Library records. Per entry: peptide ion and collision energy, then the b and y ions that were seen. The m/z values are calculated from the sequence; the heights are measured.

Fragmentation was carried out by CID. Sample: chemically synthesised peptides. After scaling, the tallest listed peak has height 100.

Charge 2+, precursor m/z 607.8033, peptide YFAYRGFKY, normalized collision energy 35
182.081 3 y1
310.176 10 y2
311.139 47 b2
351.174 1 b5²⁺
382.176 15 b3
417.219 1 y6²⁺
452.737 23 y7²⁺
457.245 1 y3
514.266 8 y4
517.266 47 b8²⁺
526.272 79 y8²⁺
545.239 1 b4
670.367 8 y5
701.341 14 b5
758.362 4 b6
833.430 26 y6
904.468 100 y7
905.430 91 b7
1033.525 14 b8
1051.536 9 y8

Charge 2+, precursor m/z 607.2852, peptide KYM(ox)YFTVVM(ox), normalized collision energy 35
166.053 1 y1
265.122 59 y2
292.166 1 b2
364.190 12 y3
375.170 2 b5²⁺
425.694 1 b6²⁺
439.201 12 b3
465.238 39 y4
475.228 5 b7²⁺
524.762 13 b8²⁺
602.264 1 b4
612.306 1 y5
749.333 40 b5
775.370 13 y6
850.380 19 b6
922.405 2 y7
949.449 83 b7
1048.517 100 b8
1085.468 1 y8

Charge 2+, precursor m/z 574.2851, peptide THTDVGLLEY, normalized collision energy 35
182.081 19 y1
239.114 1 b2
311.124 18 y2
340.162 1 b3
362.685 2 b7²⁺
419.227 24 b8²⁺
424.208 30 y3
455.188 5 b4
483.748 100 b9²⁺
537.292 3 y4
554.257 17 b5
594.313 8 y5
611.278 3 b6
693.382 3 y6
724.362 63 b7
808.409 1 y7
837.446 81 b8
909.456 2 y8
966.489 89 b9

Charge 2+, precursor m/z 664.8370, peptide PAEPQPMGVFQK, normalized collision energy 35
275.171 1 y2
298.140 29 b3
355.189 1 y6²⁺
395.193 1 b4
403.715 1 y7²⁺
422.240 10 y3
467.744 1 y8²⁺
516.271 21 y9²⁺
521.308 2 y4
523.251 12 b5
578.330 8 y5
580.792 4 y10²⁺
616.311 1 y11²⁺
620.304 1 b6
709.370 1 y6
751.344 3 b7
806.423 43 y7
808.366 2 b8
907.434 8 b9
934.482 2 y8
1031.534 100 y9
1054.503 3 b10
1160.577 8 y10
1182.561 3 b11
1231.614 3 y11

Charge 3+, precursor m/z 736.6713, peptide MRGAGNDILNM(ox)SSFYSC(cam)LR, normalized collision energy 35
237.118 2 b5²⁺
268.136 1 y4²⁺
288.149 9 b2
288.203 9 y2
294.140 1 b6²⁺
345.170 1 b3
349.668 6 y5²⁺
351.653 2 b7²⁺
408.195 7 b8²⁺
416.207 2 b4
423.202 5 y6²⁺
448.234 17 y3
464.737 14 b9²⁺
466.718 2 y7²⁺
473.229 5 b5
510.234 5 y8²⁺
521.759 9 b10²⁺
535.266 50 y4
583.752 13 y9²⁺
595.276 53 b11²⁺
638.792 29 b12²⁺
640.774 42 y10²⁺
682.308 28 b13²⁺
697.316 18 y11²⁺
698.329 100 y5
702.299 48 b7
753.858 7 y12²⁺
755.842 16 b14²⁺
811.371 8 y13²⁺
815.383 48 b8
837.374 38 b15²⁺
845.397 42 y6
868.393 10 y14²⁺
880.890 14 b16²⁺
896.903 9 y15²⁺
928.467 51 b9
932.422 42 y16²⁺
932.429 42 y7
960.906 22 b17²⁺
960.933 22 y17²⁺
1017.448 23 b18²⁺
1019.461 44 y8
1038.983 2 y18²⁺
1042.510 21 b10
1166.497 12 y9
1189.545 6 b11
1276.577 2 b12
1280.540 14 y10
1363.609 2 b13
1393.624 2 y11
1510.678 1 b14
1621.735 1 y13

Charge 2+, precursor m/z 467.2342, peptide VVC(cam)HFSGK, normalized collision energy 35
147.113 1 y1
199.144 14 b2
204.134 2 y2
248.620 1 b4²⁺
288.150 1 y5²⁺
291.166 7 y3
322.155 1 b5²⁺
359.175 15 b3
365.671 1 b6²⁺
368.166 53 y6²⁺
394.181 1 b7²⁺
417.700 36 y7²⁺
438.235 12 y4
496.234 4 b4
575.294 22 y5
643.302 6 b5
730.334 4 b6
735.324 100 y6
787.356 3 b7
834.393 6 y7

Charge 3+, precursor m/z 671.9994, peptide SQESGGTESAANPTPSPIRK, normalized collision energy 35
216.098 10 b2
257.179 1 y4²⁺
303.214 1 y2
345.140 6 b3
349.221 1 y6²⁺
399.745 1 y7²⁺
416.298 1 y3
432.173 2 b4
448.272 2 y8²⁺
489.194 1 b5
505.293 2 y9²⁺
513.351 1 y4
546.215 1 b6
576.330 2 y11²⁺
600.383 1 y5
619.846 3 y12²⁺
647.263 1 b7
684.367 4 y13²⁺
697.436 6 y6
734.891 4 y14²⁺
763.402 14 y15²⁺
776.306 1 b8
791.913 35 y16²⁺
798.483 1 y7
835.429 79 y17²⁺
863.338 1 b9
895.536 2 y8
899.950 100 y18²⁺
934.375 1 b10
934.443 1 b19²⁺
963.979 1 y19²⁺
1005.412 1 b11
1009.579 1 y9
1080.616 1 y10
1119.455 1 b12
1151.653 1 y11
1216.508 1 b13
1238.685 1 y12
1317.555 1 b14
1367.728 1 y13
1468.775 1 y14
1501.640 1 b16

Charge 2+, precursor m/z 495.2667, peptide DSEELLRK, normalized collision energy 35
147.113 3 y1
203.066 4 b2
265.195 1 y4²⁺
303.214 11 y2
329.716 4 y5²⁺
332.109 3 b3
394.237 15 y6²⁺
416.298 23 y3
422.214 2 b7²⁺
437.753 100 y7²⁺
461.151 8 b4
529.382 29 y4
574.235 4 b5
658.425 31 y5
687.320 1 b6
787.467 12 y6
843.421 20 b7
874.499 1 y7

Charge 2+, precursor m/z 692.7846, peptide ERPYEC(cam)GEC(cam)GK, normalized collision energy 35
204.134 4 y2
286.151 17 b2
338.158 1 b5²⁺
364.165 31 y3
383.204 1 b3
418.174 1 b6²⁺
446.685 1 b7²⁺
493.208 3 y4
501.686 1 y8²⁺
511.206 2 b8²⁺
546.267 8 b4
550.213 24 y9²⁺
550.229 24 y5
591.221 1 b9²⁺
619.732 9 b10²⁺
628.263 100 y10²⁺
675.310 32 b5
710.260 24 y6
835.340 8 b6
839.302 9 y7
892.362 10 b7
1002.366 3 y8
1021.404 44 b8
1099.418 58 y9
1181.435 12 b9
1238.457 17 b10
1255.519 1 y10

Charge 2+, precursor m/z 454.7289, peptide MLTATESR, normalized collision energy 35
175.119 1 y1
245.132 31 b2
262.151 6 y2
282.143 1 y5²⁺
332.667 2 y6²⁺
346.180 15 b3
389.209 2 y7²⁺
391.194 6 y3
417.217 4 b4
492.241 17 y4
518.264 2 b5
563.278 18 y5
647.307 3 b6
664.326 100 y6
734.339 1 b7
777.410 7 y7

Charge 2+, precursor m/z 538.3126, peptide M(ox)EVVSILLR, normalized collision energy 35
175.119 4 y1
277.085 25 b2
288.203 11 y2
301.205 1 y5²⁺
376.154 61 b3
400.274 1 y7²⁺
401.287 17 y3
475.222 24 b4
514.371 12 y4
562.254 2 b5
601.403 55 y5
675.338 2 b6
700.472 100 y6
788.422 4 b7
799.540 44 y7
901.506 3 b8
928.583 10 y8

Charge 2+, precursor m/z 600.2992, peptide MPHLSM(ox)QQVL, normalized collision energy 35
229.101 1 b2
231.170 4 y2
283.641 1 b5²⁺
357.159 1 b6²⁺
359.229 1 y3
366.159 1 b3
421.188 5 b7²⁺
479.243 5 b4
485.218 22 b8²⁺
486.253 8 y8²⁺
487.287 2 y4
534.752 100 b9²⁺
534.779 100 y9²⁺
566.276 1 b5
634.323 1 y5
713.311 2 b6
721.355 1 y6
834.439 1 y7
841.370 3 b7
969.428 11 b8
971.498 1 y8
1068.496 1 b9
1068.551 1 y9

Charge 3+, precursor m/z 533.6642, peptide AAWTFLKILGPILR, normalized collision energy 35
175.119 17 y1
201.147 3 y3²⁺
249.674 19 y4²⁺
278.184 12 y5²⁺
288.203 8 y2
329.161 5 b3
334.726 9 y6²⁺
391.268 4 y7²⁺
401.287 9 y3
430.208 13 b4
455.316 16 y8²⁺
466.274 23 b8²⁺
498.340 59 y4
511.858 19 y9²⁺
522.816 36 b9²⁺
551.326 37 b10²⁺
555.361 100 y5
577.277 5 b5
585.392 33 y10²⁺
599.853 4 b11²⁺
635.916 45 y11²⁺
656.395 5 b12²⁺
668.445 17 y6
690.361 12 b6
712.937 4 b13²⁺
728.956 66 y12²⁺
764.474 7 y13²⁺
781.529 6 y7
818.456 7 b7
909.624 1 y8
931.540 22 b8
1044.624 5 b9
1101.646 5 b10
1270.825 1 y11

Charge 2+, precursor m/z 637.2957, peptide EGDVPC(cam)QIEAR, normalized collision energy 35
187.071 1 b2
246.156 4 y2
302.098 7 b3
375.199 6 y3
401.167 10 b4
437.216 59 y7²⁺
486.750 5 y8²⁺
488.283 4 y4
544.264 1 y9²⁺
616.341 3 y5
658.250 1 b6
776.372 2 y6
786.309 1 b7
873.425 100 y7
899.393 1 b8
972.493 2 y8
1028.435 2 b9
1087.520 1 y9
1099.472 1 b10
1144.542 1 y10